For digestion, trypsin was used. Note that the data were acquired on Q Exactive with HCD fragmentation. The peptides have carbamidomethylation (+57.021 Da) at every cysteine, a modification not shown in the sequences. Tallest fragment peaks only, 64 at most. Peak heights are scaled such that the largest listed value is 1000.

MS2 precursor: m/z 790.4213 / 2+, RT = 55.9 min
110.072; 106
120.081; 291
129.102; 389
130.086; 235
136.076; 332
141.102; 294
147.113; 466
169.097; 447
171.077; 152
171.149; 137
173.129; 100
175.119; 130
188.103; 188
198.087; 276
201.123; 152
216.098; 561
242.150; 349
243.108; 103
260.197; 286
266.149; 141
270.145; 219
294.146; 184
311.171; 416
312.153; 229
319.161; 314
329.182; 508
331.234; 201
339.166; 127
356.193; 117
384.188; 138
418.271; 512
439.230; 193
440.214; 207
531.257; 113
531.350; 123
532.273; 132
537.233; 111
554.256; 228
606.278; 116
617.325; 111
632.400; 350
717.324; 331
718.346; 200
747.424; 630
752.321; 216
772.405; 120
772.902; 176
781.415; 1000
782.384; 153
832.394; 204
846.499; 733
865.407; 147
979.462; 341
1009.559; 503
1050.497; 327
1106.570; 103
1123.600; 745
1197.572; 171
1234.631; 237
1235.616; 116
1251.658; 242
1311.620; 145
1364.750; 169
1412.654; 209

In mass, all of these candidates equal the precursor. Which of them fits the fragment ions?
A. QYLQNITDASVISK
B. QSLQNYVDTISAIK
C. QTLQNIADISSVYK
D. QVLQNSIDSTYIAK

B (QSLQNYVDTISAIK). The number of matched b and y ions is 1 for A, 13 for B, 1 for C and 2 for D.

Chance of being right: 99%
Fragment assignments: 147.11 = y1+ | 260.20 = y2+ | 331.23 = y3+ | 531.35 = y5+ | 632.40 = y6+ | 747.42 = y7+ | 846.50 = y8+ | 1009.56 = y9+ | 1123.60 = y10+ | 1251.66 = y11+ | 1364.75 = y12+ | 216.10 = b2+ | 329.18 = b3+ | 129.10 = y1-H2O+ | 130.09 = y1-NH3+ | 1106.57 = y10-NH3+ | 1234.63 = y11-NH3+ | 617.33 = y11-H2O++ | 198.09 = b2-H2O+ | 311.17 = b3-H2O+ | 312.15 = b3-NH3+ | 439.23 = b4-H2O+ | 440.21 = b4-NH3+ | 554.26 = b5-NH3+ | 717.32 = b6-NH3+ | 188.10 = a2+ | 781.42 = precursor-H2O++ | 173.13 = SL-CO internal | 201.12 = SL internal | 242.15 = LQ internal | 243.11 = QN internal | 356.19 = LQN internal | 136.08 = immonium Y